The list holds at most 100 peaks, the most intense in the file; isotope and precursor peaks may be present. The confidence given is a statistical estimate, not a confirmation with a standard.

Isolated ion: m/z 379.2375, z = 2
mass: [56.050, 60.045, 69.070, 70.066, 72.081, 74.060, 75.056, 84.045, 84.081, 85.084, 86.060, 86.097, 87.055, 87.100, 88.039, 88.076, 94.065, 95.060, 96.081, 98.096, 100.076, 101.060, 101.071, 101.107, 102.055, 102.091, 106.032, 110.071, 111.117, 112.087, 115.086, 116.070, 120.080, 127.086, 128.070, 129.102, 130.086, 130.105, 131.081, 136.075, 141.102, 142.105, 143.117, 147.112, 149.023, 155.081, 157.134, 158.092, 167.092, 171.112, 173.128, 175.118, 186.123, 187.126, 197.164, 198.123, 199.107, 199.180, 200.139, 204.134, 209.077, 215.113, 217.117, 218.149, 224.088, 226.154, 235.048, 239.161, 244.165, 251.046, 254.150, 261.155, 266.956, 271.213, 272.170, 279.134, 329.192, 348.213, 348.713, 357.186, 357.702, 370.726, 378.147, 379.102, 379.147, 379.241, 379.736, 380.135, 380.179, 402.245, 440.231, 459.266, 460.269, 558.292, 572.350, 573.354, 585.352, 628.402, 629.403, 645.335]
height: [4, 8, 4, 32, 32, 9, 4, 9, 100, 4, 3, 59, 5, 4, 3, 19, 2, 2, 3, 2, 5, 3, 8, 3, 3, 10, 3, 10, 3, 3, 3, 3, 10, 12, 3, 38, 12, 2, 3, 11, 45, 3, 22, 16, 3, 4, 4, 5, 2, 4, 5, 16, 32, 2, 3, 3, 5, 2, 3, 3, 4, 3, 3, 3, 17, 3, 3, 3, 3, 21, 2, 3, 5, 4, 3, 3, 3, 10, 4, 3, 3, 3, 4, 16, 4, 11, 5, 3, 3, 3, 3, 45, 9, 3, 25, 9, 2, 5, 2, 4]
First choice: [+57.0215]-KIGAVGR
Certainty: likely
Lower-ranked matches: K[+57.0215]IGAVGR (long shot)
These differ only in where the modification sits.
Labelled peaks, assuming the first:
72.081,Imm-V
84.081,Imm-K-NH3
85.084,Imm-K-NH3 13C
86.097,Imm-L/I
87.100,Imm-L/I 13C
101.107,Imm-K
112.087,Imm-R-NH3
158.092,y(1)-NH3
175.118,y(1)
186.123,b(1)
187.126,b(1) 13C
215.113,y(2)-NH3
271.213,a(2)
370.726,parent-NH3^2+
402.245,y(4)
459.266,y(5)
460.269,y(5) 13C
572.350,y(6)
573.354,y(6) 13C

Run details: Recorded for this sample: material: liver. The proteins underwent trypsin digestion. Fragmentation | HCD.